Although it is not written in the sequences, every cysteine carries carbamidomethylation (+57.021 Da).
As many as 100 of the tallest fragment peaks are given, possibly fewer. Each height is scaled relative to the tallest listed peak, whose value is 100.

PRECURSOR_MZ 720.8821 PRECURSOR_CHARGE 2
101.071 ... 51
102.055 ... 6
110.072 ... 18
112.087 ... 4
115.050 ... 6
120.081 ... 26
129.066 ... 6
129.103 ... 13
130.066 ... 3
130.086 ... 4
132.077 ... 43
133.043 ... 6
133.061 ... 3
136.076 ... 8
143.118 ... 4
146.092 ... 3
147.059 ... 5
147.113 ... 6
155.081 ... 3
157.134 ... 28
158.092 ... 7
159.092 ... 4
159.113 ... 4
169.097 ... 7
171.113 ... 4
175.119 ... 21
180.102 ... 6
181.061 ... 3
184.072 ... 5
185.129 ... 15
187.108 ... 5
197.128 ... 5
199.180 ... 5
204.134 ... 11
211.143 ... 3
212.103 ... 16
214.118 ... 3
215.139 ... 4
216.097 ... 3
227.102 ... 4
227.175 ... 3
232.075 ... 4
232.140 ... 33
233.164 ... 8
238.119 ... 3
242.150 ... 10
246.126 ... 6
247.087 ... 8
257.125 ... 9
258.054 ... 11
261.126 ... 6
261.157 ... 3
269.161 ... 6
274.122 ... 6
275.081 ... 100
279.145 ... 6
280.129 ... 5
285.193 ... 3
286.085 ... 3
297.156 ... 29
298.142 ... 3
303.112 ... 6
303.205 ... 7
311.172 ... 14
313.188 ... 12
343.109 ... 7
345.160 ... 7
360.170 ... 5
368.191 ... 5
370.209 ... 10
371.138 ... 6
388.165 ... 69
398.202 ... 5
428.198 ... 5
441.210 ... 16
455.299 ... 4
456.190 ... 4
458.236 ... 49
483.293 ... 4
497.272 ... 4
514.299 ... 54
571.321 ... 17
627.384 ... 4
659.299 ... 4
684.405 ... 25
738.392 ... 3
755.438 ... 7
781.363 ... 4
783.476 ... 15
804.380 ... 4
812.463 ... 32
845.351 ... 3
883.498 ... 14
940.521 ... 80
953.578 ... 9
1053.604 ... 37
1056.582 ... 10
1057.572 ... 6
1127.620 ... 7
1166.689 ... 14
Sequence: NCLIGAGAIIPEGR
Probability: 0.99
Mods: only the fixed ones
Elemental formula: C61H105N19O19S
Precursor error: -4.0 ppm
Matched intensity: 59%
Protein: Transferase hexapeptide repeat protein (L490_3469, A0ABR4RJ33)
Location: 112-125
Species: Bordetella bronchiseptica
Measured neutral mass: 1439.750 Da
Residues whose order the peaks leave open: N1-C2, P11-E12
Labelled peaks: 101.071 [internal GA-CO], 102.055 [E immonium], 112.087 [R-NH3 immonium], 129.066 [internal GA], 133.043 [C(cam) immonium], 143.118 [internal IG-CO], 157.134 [internal AI-CO], 158.092 [y1-NH3], 171.113 [internal IG], 175.119 [y1], 185.129 [internal AI], 199.180 [internal LI-CO], 211.143 [internal IP], 227.102 [internal PE], 227.175 [internal LI], 232.140 [y2], 242.150 [internal IGA], 246.126 [internal CL-CO], 247.087 [a2], 257.125 [internal GAGA], 258.054 [b2-NH3], 274.122 [internal CL], 275.081 [b2], 313.188 [internal AGAI], 360.170 [a3], 371.138 [b3-NH3], 388.165 [b3], 441.210 [y4-NH3], 458.236 [y4], 571.321 [y5], 684.405 [y6], 755.438 [y7], 812.463 [y8], 883.498 [y9], 940.521 [y10], 1053.604 [y11], 1166.689 [y12]

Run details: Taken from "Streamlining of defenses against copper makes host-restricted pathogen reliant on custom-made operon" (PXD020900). Sample from Bordetella bronchiseptica. Proteins were cut into peptides with trypsin. These spectra were measured on Q Exactive.